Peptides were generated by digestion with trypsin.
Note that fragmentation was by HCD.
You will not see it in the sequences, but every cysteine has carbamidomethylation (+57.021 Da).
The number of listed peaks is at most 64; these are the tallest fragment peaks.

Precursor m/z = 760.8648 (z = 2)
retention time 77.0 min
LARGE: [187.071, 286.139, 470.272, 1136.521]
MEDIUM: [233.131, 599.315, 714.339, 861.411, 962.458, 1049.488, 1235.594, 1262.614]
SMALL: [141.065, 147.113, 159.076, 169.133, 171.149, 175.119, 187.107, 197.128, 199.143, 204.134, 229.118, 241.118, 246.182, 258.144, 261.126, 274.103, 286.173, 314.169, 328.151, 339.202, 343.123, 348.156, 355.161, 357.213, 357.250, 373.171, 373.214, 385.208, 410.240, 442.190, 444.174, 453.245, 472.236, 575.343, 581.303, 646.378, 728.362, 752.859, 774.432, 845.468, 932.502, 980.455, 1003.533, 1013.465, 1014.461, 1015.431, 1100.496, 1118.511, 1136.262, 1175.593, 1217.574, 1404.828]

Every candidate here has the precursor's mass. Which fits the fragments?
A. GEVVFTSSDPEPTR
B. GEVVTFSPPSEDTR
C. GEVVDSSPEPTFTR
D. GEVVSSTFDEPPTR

Candidate D: GEVVSSTFDEPPTR. Matched b and y ions per candidate: 9 for A, 6 for B, 6 for C and 13 for D.

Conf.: firm, 99%
Annotation: 159.076 -> a2 | 171.149 -> internal VV-CO | 175.119 -> y1 | 187.071 -> b2 | 187.107 -> internal VS | 199.143 -> internal VV | 229.118 -> internal EV | 258.144 -> a3 | 286.139 -> b3 | 357.213 -> a4 | 385.208 -> b4 | 453.245 -> y4-NH3 | 470.272 -> y4 | 472.236 -> b5 | 581.303 -> y5-H2O | 599.315 -> y5 | 714.339 -> y6 | 861.411 -> y7 | 962.458 -> y8 | 1049.488 -> y9 | 1118.511 -> y10-H2O | 1136.521 -> y10 | 1217.574 -> y11-H2O | 1235.594 -> y11